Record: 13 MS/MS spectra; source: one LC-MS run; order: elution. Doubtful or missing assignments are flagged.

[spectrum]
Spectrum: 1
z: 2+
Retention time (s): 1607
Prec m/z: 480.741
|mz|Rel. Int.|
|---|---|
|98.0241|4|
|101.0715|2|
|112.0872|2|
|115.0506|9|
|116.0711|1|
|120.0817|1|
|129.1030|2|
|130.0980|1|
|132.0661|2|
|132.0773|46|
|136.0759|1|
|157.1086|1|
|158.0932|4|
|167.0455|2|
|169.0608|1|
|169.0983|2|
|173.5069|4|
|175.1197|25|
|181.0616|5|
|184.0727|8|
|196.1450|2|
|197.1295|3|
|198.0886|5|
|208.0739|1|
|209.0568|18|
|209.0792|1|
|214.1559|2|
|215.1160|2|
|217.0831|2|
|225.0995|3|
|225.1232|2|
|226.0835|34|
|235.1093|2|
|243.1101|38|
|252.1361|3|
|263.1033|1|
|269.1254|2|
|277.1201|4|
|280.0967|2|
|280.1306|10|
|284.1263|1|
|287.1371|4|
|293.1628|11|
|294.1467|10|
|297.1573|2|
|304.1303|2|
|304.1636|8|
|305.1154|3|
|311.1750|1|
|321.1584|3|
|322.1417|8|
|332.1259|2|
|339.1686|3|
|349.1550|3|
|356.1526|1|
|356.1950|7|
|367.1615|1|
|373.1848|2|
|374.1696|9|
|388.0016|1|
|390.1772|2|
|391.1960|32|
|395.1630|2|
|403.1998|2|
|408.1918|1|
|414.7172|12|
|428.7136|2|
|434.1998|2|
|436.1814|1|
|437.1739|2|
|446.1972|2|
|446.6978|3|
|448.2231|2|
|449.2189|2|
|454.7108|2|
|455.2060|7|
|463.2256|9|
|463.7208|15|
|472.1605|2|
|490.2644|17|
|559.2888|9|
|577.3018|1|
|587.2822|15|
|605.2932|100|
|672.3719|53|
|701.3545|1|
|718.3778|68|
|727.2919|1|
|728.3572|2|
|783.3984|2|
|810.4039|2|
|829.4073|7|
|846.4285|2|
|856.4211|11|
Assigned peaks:
- imm Q, 101.0715
- imm R-NH3, 112.0872
- y1-H2O, 157.1086
- y1-NH3, 158.0932
- y1, 175.1197
- a2, 215.1160
- int SE, 217.0831
- b2-H2O, 225.0995
- b2-NH3, 226.0835
- b2, 243.1101
- y2-NH3, 287.1371
- y5-H2O++, 294.1467
- y2, 304.1636
- b3-NH3, 339.1686
- b3, 356.1950
- y3-H2O, 373.1848
- y3-NH3, 374.1696
- y3, 391.1960
- y7-H2O++, 414.7172
- y4, 490.2644
- y5-H2O, 587.2822
- y5, 605.2932
- y6-NH3, 701.3545
- y6, 718.3778
- y7-NH3, 829.4073
Best match: NQLS(fo)VSER - 0.90
Taxon: Mytilus edulis
Neutral mass: 959.467 Da

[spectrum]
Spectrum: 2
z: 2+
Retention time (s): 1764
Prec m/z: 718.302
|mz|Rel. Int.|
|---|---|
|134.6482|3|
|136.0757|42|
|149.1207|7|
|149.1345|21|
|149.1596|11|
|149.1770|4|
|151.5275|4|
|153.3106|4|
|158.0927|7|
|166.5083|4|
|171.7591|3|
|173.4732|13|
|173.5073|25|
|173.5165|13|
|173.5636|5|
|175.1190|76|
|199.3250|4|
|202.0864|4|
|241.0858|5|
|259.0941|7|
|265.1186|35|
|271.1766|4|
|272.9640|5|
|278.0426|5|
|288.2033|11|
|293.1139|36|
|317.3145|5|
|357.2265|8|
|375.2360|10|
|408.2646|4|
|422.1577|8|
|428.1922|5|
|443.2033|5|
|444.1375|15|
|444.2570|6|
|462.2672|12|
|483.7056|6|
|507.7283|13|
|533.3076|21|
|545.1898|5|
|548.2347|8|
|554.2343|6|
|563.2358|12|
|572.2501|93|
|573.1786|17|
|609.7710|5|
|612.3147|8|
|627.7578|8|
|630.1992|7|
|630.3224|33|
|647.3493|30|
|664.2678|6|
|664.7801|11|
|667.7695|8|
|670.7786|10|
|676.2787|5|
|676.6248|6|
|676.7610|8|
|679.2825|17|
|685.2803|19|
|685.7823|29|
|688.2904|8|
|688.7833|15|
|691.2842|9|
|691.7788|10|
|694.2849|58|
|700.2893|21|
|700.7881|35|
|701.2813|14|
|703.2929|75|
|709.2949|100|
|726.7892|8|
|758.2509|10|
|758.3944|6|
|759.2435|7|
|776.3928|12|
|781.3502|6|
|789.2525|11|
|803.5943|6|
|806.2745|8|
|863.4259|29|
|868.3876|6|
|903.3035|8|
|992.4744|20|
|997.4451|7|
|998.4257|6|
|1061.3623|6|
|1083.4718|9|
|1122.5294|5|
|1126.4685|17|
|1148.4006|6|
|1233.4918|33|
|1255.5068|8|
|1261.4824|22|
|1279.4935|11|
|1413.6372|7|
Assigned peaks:
- imm Y, 136.0757
- y1-NH3, 158.0927
- y1, 175.1190
- a2, 265.1186
- y2-NH3, 271.1766
- y2, 288.2033
- b2, 293.1139
- y3-H2O, 357.2265
- y3, 375.2360
- b3, 444.1375
- y4-H2O, 444.2570
- y4, 462.2672
- y5, 533.3076
- a4, 545.1898
- y10-H2O++, 563.2358
- y10++, 572.2501
- b4, 573.1786
- y11-H2O++, 627.7578
- y6-NH3, 630.3224
- y6, 647.3493
- p-H2O++, 709.2949
- y7, 776.3928
- b6, 789.2525
- y8, 863.4259
- b7, 903.3035
- y9, 992.4744
- b9, 1061.3623
- y10-NH3, 1126.4685
- b10, 1148.4006
- a11, 1233.4918
- y11-NH3, 1255.5068
- b11, 1261.4824
Best match: YEEESENASSLR with a sodium ion in place of a proton (+21.982 Da) (unlocalised) - 0.90
Taxon: Mytilus edulis
Neutral mass: 1434.589 Da

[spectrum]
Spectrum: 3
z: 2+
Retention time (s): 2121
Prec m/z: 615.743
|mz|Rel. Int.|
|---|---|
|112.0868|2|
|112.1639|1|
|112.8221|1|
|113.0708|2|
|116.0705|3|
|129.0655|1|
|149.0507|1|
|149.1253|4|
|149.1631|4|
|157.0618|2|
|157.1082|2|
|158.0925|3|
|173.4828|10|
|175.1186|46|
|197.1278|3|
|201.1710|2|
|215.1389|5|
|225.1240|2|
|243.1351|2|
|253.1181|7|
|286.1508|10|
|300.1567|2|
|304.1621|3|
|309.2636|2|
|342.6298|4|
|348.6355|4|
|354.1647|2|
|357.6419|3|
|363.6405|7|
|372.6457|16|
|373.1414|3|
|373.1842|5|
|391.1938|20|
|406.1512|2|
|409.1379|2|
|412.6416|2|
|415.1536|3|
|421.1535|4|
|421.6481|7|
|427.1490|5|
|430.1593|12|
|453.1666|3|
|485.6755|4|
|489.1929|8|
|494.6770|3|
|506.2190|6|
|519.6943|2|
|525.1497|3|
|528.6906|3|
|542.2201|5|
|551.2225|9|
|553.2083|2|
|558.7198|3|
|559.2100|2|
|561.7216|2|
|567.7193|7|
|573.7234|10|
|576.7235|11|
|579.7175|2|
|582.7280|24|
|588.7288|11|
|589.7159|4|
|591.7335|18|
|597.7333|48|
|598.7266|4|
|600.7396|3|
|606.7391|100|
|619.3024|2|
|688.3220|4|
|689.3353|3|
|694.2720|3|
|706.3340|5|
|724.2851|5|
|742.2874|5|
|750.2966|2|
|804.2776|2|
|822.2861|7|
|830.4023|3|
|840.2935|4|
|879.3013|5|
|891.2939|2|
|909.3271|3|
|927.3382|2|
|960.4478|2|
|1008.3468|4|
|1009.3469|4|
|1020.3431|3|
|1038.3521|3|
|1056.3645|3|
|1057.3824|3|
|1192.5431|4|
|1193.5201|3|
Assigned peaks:
- imm R-NH3, 112.0868
- y1-H2O, 157.1082
- y1-NH3, 158.0925
- y1, 175.1186
- a2, 215.1389
- b2-H2O, 225.1240
- b2, 243.1351
- y2-H2O, 286.1508
- y2, 304.1621
- y3-H2O, 373.1842
- y3, 391.1938
- y8-H2O++, 485.6755
- y4-NH3, 489.1929
- y8++, 494.6770
- y4, 506.2190
- b4, 525.1497
- y9-H2O++, 542.2201
- y9++, 551.2225
- p-H2O++, 606.7391
- y5, 619.3024
- y6-H2O, 688.3220
- y6, 706.3340
- b7-H2O, 822.2861
- b7, 840.2935
- b9-H2O, 1038.3521
- b9, 1056.3645
Best match: ELEDSLDSER + a calcium ion in place of two protons (+37.947 Da) (site open) - 0.90
Taxon: Mytilus edulis
Neutral mass: 1229.471 Da

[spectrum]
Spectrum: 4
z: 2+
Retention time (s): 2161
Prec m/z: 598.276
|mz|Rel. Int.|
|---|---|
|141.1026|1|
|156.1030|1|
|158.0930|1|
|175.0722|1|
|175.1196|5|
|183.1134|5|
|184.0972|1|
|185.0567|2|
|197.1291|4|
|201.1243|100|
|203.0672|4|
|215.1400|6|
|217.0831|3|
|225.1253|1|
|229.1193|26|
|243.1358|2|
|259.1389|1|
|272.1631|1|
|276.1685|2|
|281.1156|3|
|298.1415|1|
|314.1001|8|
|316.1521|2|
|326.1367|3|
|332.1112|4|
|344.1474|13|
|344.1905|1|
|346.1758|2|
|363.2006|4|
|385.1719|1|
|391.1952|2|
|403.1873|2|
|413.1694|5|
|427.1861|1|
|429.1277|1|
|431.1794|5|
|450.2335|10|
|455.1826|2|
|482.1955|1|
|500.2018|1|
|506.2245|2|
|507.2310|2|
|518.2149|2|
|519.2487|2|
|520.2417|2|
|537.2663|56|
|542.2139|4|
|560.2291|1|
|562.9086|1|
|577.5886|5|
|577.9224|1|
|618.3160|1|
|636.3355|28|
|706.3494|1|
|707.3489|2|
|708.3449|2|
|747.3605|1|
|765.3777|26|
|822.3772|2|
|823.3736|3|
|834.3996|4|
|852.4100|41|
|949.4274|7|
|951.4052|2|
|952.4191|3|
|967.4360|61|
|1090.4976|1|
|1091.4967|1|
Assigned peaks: nothing assigned
Best match: no peptide assigned
Neutral mass: 1194.537 Da

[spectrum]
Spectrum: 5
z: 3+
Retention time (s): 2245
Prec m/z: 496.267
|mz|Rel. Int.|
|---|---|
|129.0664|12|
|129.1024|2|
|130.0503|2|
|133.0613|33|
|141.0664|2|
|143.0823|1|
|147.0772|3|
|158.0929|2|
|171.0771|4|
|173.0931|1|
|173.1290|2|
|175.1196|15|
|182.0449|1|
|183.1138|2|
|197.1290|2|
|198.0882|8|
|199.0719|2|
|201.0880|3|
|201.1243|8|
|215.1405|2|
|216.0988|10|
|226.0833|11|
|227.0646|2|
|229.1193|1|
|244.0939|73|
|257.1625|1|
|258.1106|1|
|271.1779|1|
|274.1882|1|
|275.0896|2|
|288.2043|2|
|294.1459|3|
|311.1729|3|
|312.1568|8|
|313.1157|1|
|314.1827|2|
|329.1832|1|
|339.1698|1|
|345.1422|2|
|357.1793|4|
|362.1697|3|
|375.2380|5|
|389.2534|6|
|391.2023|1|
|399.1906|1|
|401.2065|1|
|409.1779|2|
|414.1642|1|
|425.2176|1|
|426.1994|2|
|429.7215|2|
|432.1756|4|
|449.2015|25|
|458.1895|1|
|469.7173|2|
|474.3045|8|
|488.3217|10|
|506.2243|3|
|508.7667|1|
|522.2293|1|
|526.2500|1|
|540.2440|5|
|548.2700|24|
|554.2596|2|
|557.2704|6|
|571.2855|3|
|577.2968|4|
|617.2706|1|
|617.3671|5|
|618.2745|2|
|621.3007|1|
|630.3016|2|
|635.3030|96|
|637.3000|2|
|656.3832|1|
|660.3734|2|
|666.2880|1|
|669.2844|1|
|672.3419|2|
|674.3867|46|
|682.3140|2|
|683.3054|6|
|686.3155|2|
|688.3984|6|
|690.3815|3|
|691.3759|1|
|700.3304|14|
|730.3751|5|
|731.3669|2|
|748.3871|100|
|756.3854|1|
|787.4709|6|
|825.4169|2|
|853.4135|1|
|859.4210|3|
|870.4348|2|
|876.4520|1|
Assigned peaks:
- y1-NH3, 158.0929
- y1, 175.1196
- y2-NH3, 257.1625
- y2, 274.1882
- b3, 314.1827
- y6-NH3++, 329.1832
- y3, 375.2380
- int GE(me)VT, 401.2065
- b4-H2O, 425.2176
- b4-NH3, 426.1994
- int AENE(me), 458.1895
- y4, 474.3045
- b5-NH3, 540.2440
- b10-NH3++, 548.2700
- b5, 557.2704
- y5, 617.3671
- y6, 674.3867
- b6-H2O, 682.3140
- b6-NH3, 683.3054
- b6, 700.3304
- y7, 787.4709
- b8-NH3, 853.4135
- b8, 870.4348
Best match: KNAENE(me)LGE(me)VTVR - 0.85 / other - 0.15
Taxon: Mytilus edulis
Neutral mass: 1485.779 Da

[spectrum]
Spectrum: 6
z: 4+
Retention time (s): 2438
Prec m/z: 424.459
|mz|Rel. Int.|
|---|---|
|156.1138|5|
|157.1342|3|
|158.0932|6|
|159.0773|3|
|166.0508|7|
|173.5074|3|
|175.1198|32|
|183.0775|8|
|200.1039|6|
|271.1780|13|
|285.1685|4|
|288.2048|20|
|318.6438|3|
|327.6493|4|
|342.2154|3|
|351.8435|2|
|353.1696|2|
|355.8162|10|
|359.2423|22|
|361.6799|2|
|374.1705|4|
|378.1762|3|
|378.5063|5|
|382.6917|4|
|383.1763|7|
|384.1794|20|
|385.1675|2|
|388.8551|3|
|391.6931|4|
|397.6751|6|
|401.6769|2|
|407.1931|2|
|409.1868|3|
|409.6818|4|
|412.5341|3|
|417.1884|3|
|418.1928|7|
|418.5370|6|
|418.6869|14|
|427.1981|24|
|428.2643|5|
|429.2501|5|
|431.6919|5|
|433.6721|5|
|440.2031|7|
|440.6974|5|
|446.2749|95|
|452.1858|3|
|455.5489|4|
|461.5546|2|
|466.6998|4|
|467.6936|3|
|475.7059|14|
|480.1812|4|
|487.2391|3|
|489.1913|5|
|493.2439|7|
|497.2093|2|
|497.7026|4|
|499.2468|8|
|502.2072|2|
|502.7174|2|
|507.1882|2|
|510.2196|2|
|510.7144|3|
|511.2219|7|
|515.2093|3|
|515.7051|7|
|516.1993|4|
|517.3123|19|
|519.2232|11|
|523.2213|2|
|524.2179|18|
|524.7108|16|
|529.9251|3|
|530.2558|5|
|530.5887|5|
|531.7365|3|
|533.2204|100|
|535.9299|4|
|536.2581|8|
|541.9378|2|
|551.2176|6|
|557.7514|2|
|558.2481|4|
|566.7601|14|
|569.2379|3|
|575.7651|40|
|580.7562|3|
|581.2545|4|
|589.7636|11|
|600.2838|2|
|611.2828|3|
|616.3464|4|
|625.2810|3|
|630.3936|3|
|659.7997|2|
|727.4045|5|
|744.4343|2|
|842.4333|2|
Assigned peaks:
- y1-NH3, 158.0932
- int AS, 159.0773
- y1, 175.1198
- b2-NH3, 183.0775
- b2, 200.1039
- y2-NH3, 271.1780
- y2, 288.2048
- y3-NH3, 342.2154
- y3, 359.2423
- b7-H2O++, 409.6818
- b7++, 418.6869
- y4-H2O, 428.2643
- y4-NH3, 429.2501
- y4, 446.2749
- a4, 452.1858
- y12+++, 461.5546
- b4, 480.1812
- y13+++, 499.2468
- y5, 517.3123
- a5, 523.2213
- b9-H2O++, 524.2179
- b9-NH3++, 524.7108
- b9++, 533.2204
- y14+++, 541.9378
- b5, 551.2176
- b10-H2O++, 580.7562
- b10-NH3++, 581.2545
- b10++, 589.7636
- b11++, 625.2810
- y6, 630.3936
- y7, 744.4343
Best match: AQLEAERDNLASALR with a calcium ion in place of two protons (+37.947 Da); the site is not settled - 0.90
Taxon: Mytilus edulis
Neutral mass: 1693.807 Da

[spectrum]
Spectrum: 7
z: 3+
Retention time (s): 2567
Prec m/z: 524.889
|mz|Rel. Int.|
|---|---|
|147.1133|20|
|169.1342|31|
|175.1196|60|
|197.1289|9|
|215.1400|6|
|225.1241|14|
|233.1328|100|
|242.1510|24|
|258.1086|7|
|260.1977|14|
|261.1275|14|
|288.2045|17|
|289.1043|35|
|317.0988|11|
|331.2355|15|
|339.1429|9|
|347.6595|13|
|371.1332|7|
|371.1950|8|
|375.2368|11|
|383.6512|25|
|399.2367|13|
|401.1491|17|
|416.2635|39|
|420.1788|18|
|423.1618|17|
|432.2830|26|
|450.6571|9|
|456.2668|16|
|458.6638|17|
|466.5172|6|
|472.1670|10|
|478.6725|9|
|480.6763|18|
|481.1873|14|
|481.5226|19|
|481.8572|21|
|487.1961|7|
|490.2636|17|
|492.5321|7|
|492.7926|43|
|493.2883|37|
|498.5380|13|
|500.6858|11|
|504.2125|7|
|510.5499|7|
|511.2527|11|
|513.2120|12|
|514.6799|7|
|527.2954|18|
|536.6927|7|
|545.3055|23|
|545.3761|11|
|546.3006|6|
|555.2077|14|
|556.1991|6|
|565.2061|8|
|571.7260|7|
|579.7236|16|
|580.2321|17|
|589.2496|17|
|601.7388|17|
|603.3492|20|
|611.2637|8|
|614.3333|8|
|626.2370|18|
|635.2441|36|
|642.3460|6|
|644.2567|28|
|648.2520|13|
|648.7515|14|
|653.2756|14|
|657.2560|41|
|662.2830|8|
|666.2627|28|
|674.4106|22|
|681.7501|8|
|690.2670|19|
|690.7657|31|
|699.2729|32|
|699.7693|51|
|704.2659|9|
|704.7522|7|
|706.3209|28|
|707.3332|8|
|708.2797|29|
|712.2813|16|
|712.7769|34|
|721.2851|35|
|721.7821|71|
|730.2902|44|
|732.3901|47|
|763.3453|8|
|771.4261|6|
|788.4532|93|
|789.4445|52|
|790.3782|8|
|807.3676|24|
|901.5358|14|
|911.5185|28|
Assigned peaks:
- y1, 175.1196
- b2-NH3, 225.1241
- b2, 242.1510
- y2, 288.2045
- b3, 371.1950
- y3-NH3, 399.2367
- y3, 416.2635
- y7-NH3++, 472.1670
- y7++, 480.6763
- y11+++, 487.1961
- y4-H2O, 527.2954
- y4, 545.3055
- y9++, 601.7388
- y10-H2O++, 657.2560
- y10++, 666.2627
- y5, 706.3209
- y11-H2O++, 721.2851
- y11-NH3++, 721.7821
- y11++, 730.2902
- y6, 807.3676
Best match: IQELEDTC(cm)EQLR and a calcium ion in place of two protons (+37.947 Da), position not fixed by the fragments - 0.90
Taxon: Mytilus edulis
Neutral mass: 1571.645 Da

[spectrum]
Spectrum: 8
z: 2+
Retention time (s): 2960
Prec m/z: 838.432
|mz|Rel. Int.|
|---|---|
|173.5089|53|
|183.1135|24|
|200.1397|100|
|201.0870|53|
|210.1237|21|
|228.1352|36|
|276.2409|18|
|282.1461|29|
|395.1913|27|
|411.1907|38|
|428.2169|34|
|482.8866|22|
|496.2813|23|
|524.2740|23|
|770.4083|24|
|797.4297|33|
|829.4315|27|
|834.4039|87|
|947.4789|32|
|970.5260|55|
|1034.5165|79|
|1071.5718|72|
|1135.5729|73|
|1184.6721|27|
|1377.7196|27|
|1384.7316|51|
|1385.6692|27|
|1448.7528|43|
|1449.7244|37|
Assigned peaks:
- a2, 200.1397
- int AE, 201.0870
- b2-H2O, 210.1237
- b2, 228.1352
- b3-NH3, 282.1461
- y3, 395.1913
- b4-NH3, 411.1907
- b4, 428.2169
- b5-NH3, 524.2740
- y7-CH4SO, 770.4083
- p-H2O++, 829.4315
- y7, 834.4039
- y8, 947.4789
- y9-CH4SO, 970.5260
- y9, 1034.5165
- y10-CH4SO, 1071.5718
- y10, 1135.5729
- y12, 1377.7196
- y13-CH4SO, 1384.7316
- y13, 1448.7528
Best match: QVAELTSITD(-h2o)QLTM(ox)K - 0.65 / QVAELTSIT(-h2o)DQLTM(ox)K - 0.25 / other - 0.10
Same sequence; the site is what is uncertain.
Taxon: Mytilus edulis
Neutral mass: 1674.849 Da

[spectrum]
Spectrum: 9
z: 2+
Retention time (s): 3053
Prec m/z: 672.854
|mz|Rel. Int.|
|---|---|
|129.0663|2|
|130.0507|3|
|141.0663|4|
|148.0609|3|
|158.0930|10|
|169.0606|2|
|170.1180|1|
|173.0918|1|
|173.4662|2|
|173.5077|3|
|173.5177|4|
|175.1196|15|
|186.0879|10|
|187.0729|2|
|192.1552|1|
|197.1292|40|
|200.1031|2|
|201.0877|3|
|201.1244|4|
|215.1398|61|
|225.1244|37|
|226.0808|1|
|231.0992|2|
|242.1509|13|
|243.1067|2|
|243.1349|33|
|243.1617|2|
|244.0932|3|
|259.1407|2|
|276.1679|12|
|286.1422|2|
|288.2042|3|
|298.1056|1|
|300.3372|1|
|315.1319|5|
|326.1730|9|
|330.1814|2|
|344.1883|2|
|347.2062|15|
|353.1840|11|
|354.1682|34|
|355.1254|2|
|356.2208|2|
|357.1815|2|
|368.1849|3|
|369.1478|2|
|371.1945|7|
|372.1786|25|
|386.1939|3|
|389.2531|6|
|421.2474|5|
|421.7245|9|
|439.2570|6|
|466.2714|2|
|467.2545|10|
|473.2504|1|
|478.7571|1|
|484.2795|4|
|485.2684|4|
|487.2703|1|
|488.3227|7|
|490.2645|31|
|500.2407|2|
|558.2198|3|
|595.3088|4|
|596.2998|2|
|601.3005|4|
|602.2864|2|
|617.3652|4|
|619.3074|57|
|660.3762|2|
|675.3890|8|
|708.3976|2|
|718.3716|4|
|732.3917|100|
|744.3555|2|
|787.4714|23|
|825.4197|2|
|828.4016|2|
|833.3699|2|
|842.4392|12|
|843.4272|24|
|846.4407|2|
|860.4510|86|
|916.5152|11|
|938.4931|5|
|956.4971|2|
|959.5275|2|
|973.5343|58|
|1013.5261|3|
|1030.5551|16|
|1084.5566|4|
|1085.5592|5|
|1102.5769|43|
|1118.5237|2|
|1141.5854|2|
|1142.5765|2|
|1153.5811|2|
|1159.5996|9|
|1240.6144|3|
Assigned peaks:
- y1-NH3, 158.0930
- int AT, 173.0918
- y1, 175.1196
- a2, 215.1398
- b2-H2O, 225.1244
- int LQ, 242.1509
- b2, 243.1349
- y2-NH3, 259.1407
- y2, 276.1679
- y3-NH3, 330.1814
- y3, 347.2062
- int ELQ-H2O, 353.1840
- b3-H2O, 354.1682
- int LEL, 356.2208
- int LEE(me)-H2O, 368.1849
- int ELQ, 371.1945
- b3, 372.1786
- int LEE(me), 386.1939
- y7-H2O++, 421.7245
- b4-H2O, 467.2545
- y8-NH3++, 478.7571
- int LELQ, 484.2795
- y8++, 487.2703
- y4, 490.2645
- b5-H2O, 595.3088
- b5-NH3, 596.2998
- y5-H2O, 601.3005
- y5-NH3, 602.2864
- y5, 619.3074
- b6-H2O, 708.3976
- y6, 732.3917
- y7-H2O, 842.4392
- y7-NH3, 843.4272
- y7, 860.4510
- y8, 973.5343
- y9-NH3, 1085.5592
- y9, 1102.5769
Best match: ELELQLEE(me)ATR - 0.90
Taxon: Mytilus edulis
Neutral mass: 1343.693 Da

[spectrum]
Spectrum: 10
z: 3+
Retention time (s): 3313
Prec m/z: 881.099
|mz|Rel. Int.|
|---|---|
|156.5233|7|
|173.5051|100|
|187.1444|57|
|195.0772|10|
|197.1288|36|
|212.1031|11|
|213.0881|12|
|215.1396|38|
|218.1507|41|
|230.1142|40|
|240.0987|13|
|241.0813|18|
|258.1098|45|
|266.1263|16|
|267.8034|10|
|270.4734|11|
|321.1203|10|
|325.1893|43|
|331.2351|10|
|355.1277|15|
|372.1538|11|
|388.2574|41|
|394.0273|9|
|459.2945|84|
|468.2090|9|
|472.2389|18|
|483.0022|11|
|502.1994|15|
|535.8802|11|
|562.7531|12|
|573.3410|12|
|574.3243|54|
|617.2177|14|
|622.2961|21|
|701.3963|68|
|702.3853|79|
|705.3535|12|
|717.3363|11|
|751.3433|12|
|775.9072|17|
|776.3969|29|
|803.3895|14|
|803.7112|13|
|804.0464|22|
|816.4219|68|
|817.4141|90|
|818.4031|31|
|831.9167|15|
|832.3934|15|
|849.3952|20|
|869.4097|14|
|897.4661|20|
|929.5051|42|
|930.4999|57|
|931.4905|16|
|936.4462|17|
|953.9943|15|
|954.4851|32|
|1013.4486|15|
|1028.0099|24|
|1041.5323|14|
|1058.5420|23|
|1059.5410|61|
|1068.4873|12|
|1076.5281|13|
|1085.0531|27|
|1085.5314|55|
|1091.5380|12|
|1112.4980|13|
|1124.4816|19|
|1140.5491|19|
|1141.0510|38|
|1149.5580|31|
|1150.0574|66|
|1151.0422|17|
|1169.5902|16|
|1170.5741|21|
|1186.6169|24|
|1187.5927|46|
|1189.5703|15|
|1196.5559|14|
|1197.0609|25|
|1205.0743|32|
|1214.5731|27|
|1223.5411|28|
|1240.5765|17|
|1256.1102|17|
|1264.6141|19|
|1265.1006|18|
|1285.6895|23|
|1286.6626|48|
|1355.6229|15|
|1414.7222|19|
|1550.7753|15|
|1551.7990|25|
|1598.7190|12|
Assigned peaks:
- a2, 187.1444
- b2-H2O, 197.1288
- int TQ-H2O, 212.1031
- b2, 215.1396
- y2, 218.1507
- int TQ, 230.1142
- int QE-H2O, 240.0987
- int QE, 258.1098
- int QH, 266.1263
- b3-H2O, 325.1893
- y3, 331.2351
- y4, 388.2574
- y5, 459.2945
- b4, 472.2389
- y6, 574.3243
- y8, 702.3853
- y15++, 776.3969
- y9, 817.4141
- y16-NH3++, 831.9167
- y10, 930.4999
- y18++, 954.4851
- y19++, 1028.0099
- y11-H2O, 1041.5323
- y11, 1059.5410
- y20-H2O++, 1076.5281
- y20++, 1085.5314
- y21-H2O++, 1141.0510
- y21++, 1150.0574
- y12-H2O, 1169.5902
- y12-NH3, 1170.5741
- y12, 1187.5927
- y22-H2O++, 1205.0743
- y23-NH3++, 1256.1102
- y23++, 1264.6141
- y13, 1286.6626
- b11, 1355.6229
- y14, 1414.7222
- y15, 1551.7990
Best match: LTQEN(deam)FDLQHQVQELDGAN(deam)AGLAK - 0.85 / LTQENFDLQHQVQELDGAN(deam)AGLAK via the M+1 peak - 0.05
Either deamidation, or the instrument picked a heavier isotope.
Taxon: Mytilus edulis
Neutral mass: 2640.275 Da

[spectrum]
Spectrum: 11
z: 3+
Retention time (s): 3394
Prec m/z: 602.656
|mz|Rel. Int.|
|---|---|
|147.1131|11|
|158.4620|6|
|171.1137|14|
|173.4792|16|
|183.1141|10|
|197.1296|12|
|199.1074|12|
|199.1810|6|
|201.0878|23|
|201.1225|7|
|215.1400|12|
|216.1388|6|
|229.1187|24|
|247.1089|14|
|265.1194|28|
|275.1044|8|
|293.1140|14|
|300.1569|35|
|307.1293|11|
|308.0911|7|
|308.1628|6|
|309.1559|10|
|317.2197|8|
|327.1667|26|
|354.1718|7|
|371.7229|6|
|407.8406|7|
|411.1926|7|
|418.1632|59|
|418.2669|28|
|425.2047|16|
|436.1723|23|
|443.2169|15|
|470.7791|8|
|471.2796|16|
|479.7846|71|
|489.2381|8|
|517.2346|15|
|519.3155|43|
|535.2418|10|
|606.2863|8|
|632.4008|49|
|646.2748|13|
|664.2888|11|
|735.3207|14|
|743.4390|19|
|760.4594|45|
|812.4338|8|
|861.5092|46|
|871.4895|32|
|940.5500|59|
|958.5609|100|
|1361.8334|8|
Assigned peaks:
- y1, 147.1131
- int GL, 171.1137
- int IT-H2O, 197.1296
- int PT, 199.1074
- int EA, 201.0878
- y4-NH3++, 201.1225
- int IT, 215.1400
- int VE, 229.1187
- a2, 265.1194
- b2-H2O, 275.1044
- b2, 293.1140
- int VEA, 300.1569
- int YE(me), 307.1293
- int PTQ-H2O, 309.1559
- y3, 317.2197
- int PTQ, 327.1667
- b3-H2O, 418.1632
- y4, 418.2669
- b3, 436.1723
- int E(me)VEA, 443.2169
- y9-H2O++, 470.7791
- y9++, 479.7846
- b4-H2O, 517.2346
- y5, 519.3155
- b4, 535.2418
- y6, 632.4008
- b5-H2O, 646.2748
- b5, 664.2888
- b6, 735.3207
- y7-NH3, 743.4390
- y7, 760.4594
- y8, 861.5092
- y9-H2O, 940.5500
- y9, 958.5609
Best match: EYE(me)VEAIPTQITTGLK - 0.85 / E(me)YEVEAIPTQITTGLK - 0.05
Same sequence; the site is what is uncertain.
Taxon: Mytilus edulis
Neutral mass: 1804.946 Da

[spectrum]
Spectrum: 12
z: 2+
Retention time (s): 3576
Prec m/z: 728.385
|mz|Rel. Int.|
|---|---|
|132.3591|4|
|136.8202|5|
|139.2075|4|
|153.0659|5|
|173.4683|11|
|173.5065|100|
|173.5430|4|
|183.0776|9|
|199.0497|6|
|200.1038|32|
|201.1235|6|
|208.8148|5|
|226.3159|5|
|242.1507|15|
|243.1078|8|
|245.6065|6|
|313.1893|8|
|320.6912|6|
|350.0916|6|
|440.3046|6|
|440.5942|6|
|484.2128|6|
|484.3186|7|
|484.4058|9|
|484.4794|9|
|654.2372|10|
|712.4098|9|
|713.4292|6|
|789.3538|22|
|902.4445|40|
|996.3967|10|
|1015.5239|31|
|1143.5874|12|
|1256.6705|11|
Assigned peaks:
- b2-NH3, 183.0776
- b2, 200.1038
- b3, 313.1893
- y6, 789.3538
- y7, 902.4445
- y8, 1015.5239
- y9, 1143.5874
- y10, 1256.6705
Best match: AQLQILC(cm)D(-h2o)DLKR - 0.20 / AQLQILC(cm)DD(-h2o)LKR - 0.20 / other - 0.60
Same sequence; the site is what is uncertain.
Neutral mass: 1454.755 Da

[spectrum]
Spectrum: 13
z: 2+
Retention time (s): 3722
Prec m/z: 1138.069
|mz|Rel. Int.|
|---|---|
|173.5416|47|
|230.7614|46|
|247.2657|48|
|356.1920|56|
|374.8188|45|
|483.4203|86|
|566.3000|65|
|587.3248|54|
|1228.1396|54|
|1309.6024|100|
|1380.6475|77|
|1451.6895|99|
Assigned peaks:
- b3, 356.1920
- b5-NH3, 566.3000
- y5, 587.3248
- y11, 1309.6024
- y12, 1380.6475
- y13, 1451.6895
Best match: QNLQVQLAAIQ(deam)SDYDNLNAR - 0.75 / other - 0.25
Neutral mass: 2274.123 Da

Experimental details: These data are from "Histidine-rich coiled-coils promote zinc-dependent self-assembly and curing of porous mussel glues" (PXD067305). Organism(s): Mytilus edulis. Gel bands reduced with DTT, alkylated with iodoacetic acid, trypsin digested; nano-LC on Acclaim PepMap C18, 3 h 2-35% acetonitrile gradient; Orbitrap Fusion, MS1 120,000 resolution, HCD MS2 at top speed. Digestion: trypsin. The measurements were made on Orbitrap Fusion.